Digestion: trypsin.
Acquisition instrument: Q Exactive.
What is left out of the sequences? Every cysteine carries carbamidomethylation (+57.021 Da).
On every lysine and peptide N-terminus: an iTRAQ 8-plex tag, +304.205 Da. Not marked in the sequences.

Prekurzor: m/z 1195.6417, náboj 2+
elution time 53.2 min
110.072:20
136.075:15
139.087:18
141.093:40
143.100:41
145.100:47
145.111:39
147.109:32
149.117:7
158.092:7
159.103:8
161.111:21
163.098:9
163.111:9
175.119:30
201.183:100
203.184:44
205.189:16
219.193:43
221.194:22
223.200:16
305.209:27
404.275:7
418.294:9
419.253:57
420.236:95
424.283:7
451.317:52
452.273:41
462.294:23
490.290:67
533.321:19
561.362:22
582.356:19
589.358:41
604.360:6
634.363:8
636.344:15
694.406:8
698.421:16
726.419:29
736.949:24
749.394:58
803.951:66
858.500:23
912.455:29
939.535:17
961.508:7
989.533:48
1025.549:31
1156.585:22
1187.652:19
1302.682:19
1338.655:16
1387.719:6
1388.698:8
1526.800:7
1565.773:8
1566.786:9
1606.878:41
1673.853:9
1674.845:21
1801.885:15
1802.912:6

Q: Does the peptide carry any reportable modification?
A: No reportable modification.

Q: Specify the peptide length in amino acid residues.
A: 18 residues in total.

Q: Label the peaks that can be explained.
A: 110.072 [immonium H]; 136.075 [immonium Y]; 158.092 [y1-NH3]; 175.119 [y1]; 305.209 [tag ion]; 419.253 [b1]; 462.294 [a2]; 490.290 [b2]; 561.362 [a3]; 589.358 [b3]; 636.344 [y5]; 698.421 [a4]; 726.419 [b4]; 939.535 [b6]; 961.508 [y8]; 1338.655 [y11]; 1526.800 [b11]; 1565.773 [y13]; 1566.786 [y13 13C]; 1801.885 [y15]

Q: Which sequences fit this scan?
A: NAVHVNLFETPVEAQYVR (almost certain)

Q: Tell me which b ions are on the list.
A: b1, b2, b3, b4, b6 and b11.

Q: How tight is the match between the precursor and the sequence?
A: The calculated m/z comes out at 1195.6421, for an error of -0.4 ppm.

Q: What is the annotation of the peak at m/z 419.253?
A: m/z 419.253: b1, the first residue (N), charge 1+.